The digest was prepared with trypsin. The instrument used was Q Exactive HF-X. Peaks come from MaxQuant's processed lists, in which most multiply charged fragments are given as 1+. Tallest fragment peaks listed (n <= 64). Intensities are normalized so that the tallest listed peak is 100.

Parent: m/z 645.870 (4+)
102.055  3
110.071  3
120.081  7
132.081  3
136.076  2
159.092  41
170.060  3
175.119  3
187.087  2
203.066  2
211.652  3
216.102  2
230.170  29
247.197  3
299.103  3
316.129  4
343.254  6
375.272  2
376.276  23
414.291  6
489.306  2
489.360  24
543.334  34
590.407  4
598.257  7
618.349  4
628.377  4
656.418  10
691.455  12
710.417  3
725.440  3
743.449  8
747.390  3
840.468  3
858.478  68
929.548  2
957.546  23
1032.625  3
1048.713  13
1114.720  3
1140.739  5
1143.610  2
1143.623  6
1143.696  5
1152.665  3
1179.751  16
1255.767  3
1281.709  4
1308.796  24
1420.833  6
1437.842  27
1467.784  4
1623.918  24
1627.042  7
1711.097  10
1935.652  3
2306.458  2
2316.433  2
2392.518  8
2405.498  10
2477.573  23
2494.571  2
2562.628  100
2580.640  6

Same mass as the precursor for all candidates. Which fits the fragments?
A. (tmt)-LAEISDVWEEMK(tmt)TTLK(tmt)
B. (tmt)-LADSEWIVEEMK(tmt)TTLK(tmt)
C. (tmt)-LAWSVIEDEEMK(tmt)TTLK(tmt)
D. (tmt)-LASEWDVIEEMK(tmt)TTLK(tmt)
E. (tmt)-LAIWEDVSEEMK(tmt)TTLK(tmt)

Selected: A, (tmt)-LAEISDVWEEMK(tmt)TTLK(tmt). Ion matches (b and y): 17 for A, 11 for B, 11 for C, 11 for D and 12 for E.

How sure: 0.99
Fragment matches: immonium E 102.055 | immonium W 159.092 | internal-SD 203.066 | tag ion 230.170 | internal-WE 316.129 | b1 343.254 | y1 376.276 | b2 414.291 | internal-MK(tmt) 489.306 | y2 489.360 | b3 543.334 | y3 590.407 | internal-EMK(tmt) 618.349 | b4 656.418 | y4 691.455 | y8-H2O++ 710.417 | b5-H2O 725.440 | b5 743.449 | internal-EEMK(tmt) 747.390 | b6-H2O 840.468 | b6 858.478 | a7 929.548 | b7 957.546 | y5 1048.713 | b8 1143.623 | y6 1179.751 | y7 1308.796 | y8 1437.842 | y9 1623.918